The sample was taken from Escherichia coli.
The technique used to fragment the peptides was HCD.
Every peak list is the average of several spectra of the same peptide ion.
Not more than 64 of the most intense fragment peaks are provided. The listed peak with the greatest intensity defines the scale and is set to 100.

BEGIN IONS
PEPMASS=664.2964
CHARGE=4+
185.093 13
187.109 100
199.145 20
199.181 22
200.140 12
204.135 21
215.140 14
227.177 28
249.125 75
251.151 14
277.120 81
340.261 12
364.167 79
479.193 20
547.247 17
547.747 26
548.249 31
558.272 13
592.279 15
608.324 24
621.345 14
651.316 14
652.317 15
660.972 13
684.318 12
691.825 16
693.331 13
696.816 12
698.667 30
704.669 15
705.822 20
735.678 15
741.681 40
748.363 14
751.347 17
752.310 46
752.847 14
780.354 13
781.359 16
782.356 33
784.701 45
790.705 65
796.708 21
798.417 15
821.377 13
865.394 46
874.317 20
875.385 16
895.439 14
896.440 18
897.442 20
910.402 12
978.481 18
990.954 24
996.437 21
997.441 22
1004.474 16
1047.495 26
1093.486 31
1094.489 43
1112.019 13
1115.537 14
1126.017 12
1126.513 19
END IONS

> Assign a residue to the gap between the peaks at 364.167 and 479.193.
The match is aspartate (D): gap 115.026, residue mass 115.027.

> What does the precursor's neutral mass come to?
Subtract 1.00728 from the m/z and multiply the result by 4: 2653.156 Da.

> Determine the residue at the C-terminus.
Lysine (K)

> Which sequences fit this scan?
  SVFELT[Phospho]QQHHHDHLIC[Carbamidomethyl]LDC[Carbamidomethyl]GK | 98%

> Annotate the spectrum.
b2 (187.11) | y3 (364.17) | y6 (752.31) | y7 (865.39) | y17-H3PO4(2+) (1047.50) | y16-H3PO4(2+) (990.95) | y2 (204.14) | y4 (479.19) | y8 (978.48) | y5 (592.28) | y12(2+) (752.85) | y9 (1115.54) | y9(2+) (558.27) | y13(2+) (821.38) | y18-H3PO4(2+) (1112.02) | y11(2+) (684.32)

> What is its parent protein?
Ferric uptake regulation protein (fur, P0A9A9), residues 78 to 98.